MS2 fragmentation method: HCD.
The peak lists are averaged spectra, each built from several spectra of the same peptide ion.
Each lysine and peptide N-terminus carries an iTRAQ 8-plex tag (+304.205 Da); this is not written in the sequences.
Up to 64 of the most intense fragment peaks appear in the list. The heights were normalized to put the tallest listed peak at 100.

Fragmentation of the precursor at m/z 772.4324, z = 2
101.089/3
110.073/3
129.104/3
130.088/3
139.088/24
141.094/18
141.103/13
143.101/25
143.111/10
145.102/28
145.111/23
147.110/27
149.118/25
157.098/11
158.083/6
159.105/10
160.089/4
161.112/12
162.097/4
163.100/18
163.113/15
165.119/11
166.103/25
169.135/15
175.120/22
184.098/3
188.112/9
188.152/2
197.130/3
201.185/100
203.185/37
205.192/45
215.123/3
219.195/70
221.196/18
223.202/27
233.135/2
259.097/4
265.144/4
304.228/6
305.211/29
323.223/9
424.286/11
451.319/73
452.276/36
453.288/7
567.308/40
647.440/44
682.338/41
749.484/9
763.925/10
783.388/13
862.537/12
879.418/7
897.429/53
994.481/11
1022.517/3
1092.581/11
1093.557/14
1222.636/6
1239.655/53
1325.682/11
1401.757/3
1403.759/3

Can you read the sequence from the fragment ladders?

Since the precursor at m/z 772.4324 has charge 2+, its neutral mass is 1542.850 Da.

With water plus a proton (19.018) as the starting point, the y ladder from the C-terminus reads:
y1 451.319: +432.301 = K(+304.21)
y3 647.440: +196.121 = a gap that fits P + V (order open)
y5 862.537: +215.097 = a gap that fits N + T, or Q + S (order open)
y7 1092.581: +230.044 = tentatively D + D
From the final y ion to the full peptide (MH+): 451.28 = F with the terminal +304.21

b ladder from the N-terminus, baseline proton = 1.007:
b1 452.276: +451.269 = F with the terminal +304.21
b2 567.308: +115.032 = D
b3 682.338: +115.030 = D
b4 783.388: +101.050 = T
b5 897.429: +114.041 = N
b6 994.481: +97.052 = P
b7 1093.557: +99.076 = V
Final b -> MH+ less water: 432.29 = K(+304.21)

The peptide assignment is FDDTNPVK, for which the calculated mass is 1542.850 Da.

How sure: 99%
Annotated peaks: 305.211 cleaved tag, 424.286 a1, 451.319 y1, 452.276 b1, 567.308 b2, 647.440 y3, 682.338 b3, 763.925 parent-NH3++, 783.388 b4, 862.537 y5, 879.418 b5-H2O, 897.429 b5, 994.481 b6, 1092.581 y7, 1093.557 b7